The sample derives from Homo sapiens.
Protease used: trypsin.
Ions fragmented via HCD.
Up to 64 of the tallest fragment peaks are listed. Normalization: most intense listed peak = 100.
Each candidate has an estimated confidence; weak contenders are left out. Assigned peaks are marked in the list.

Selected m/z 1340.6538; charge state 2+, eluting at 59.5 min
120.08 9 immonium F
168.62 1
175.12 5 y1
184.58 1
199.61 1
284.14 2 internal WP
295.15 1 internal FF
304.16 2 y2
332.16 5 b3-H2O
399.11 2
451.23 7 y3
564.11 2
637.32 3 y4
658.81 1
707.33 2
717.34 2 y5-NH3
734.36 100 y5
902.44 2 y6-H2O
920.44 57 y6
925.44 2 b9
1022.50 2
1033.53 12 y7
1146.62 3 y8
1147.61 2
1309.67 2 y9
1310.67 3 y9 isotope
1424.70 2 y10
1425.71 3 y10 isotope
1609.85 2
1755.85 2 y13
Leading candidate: TTFFGGNSISMIDYLIWPWFER, 0.99
Calculated monoisotopic mass: 2679.2832 Da
Mass error: +3.7 ppm
Matched intensity: 93%
Cleavages seen: 11 of 21
Protein match: Glutathione S-transferase omega-1 (GSTO1, P78417)
Residues: 162-183
Species: Homo sapiens
Measured neutral mass: 2679.293 Da
Residues the ladder does not order: T1-I9, S10-I12